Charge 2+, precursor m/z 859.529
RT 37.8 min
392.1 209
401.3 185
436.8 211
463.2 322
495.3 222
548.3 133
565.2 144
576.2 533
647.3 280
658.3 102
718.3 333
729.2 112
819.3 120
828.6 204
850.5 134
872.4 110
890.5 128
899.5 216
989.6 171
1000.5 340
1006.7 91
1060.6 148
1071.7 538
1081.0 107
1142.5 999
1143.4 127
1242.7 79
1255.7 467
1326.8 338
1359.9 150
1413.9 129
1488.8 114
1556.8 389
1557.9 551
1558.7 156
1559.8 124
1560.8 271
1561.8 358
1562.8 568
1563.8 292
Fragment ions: 392.1 b1+, 463.2 b2+, 548.3 a3+, 576.2 b3+, 647.3 b4+, 658.3 y6+, 718.3 b5+, 729.2 y7+, 819.3 b6+, 828.6 y8+, 850.5 precursor-H2O++, 872.4 b7-H2O+, 890.5 b7+, 899.5 y9+, 989.6 b8+, 1000.5 y10+, 1060.6 b9+, 1071.7 y11+, 1142.5 y12+, 1143.4 y12+ isotope, 1242.7 b11-H2O+, 1255.7 y13+, 1326.8 y14+, 1359.9 b12+
Likeliest peptide: (itraq8)-SAIAATAVASLVLAR
How sure: 0.99
Close rivals: -
Modifications: an iTRAQ 8-plex tag on the N-terminus
Intensity explained: 62%
Bond coverage: 10 of 14
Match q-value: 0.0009
Measured neutral mass: 1717.043 Da
Order taken from the database: S10-V12, L13-R15

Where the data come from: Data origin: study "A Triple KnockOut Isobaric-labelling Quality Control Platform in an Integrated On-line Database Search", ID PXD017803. Organism: Saccharomyces cerevisiae. Cleavage enzyme: trypsin. MS/MS fragmentation: CID. Fragments were measured at unit resolution, so match them within 0.5 m/z.